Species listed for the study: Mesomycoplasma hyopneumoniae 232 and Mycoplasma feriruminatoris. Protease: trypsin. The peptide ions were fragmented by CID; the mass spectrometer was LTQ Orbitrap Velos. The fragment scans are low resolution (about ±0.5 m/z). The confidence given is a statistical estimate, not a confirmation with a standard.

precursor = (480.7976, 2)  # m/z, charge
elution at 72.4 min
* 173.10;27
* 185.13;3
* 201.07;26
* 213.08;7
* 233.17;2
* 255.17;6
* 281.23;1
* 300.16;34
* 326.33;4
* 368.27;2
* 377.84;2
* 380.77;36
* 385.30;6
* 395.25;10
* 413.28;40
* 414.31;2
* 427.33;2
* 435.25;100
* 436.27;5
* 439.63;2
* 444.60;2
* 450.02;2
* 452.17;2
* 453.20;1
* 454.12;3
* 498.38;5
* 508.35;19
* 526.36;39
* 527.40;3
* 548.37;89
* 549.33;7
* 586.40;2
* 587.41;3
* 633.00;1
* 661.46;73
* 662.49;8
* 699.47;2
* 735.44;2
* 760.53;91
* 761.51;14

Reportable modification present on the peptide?
The answer is no.

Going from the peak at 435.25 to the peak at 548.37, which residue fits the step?
The residue mass of leucine or isoleucine (L/I) is 113.08, which matches the gap of 113.12.

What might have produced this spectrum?
- SIVLIPYR - 99%

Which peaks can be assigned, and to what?
435.25,y3
548.37,y4
661.46,y5
760.53,y6
380.77,y6 2+
201.07,b2
300.16,b3
413.28,b4
526.36,b5
395.25,b4-H2O
508.35,b5-H2O
173.10,a2
385.30,a4
498.38,a5
414.31,b4 M+1
436.27,y3 M+1
527.40,b5 M+1
549.33,y4 M+1
662.49,y5 M+1
761.51,y6 M+1

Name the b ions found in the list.
b2, b3, b4 and b5.

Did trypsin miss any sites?
Missed cleavages: none.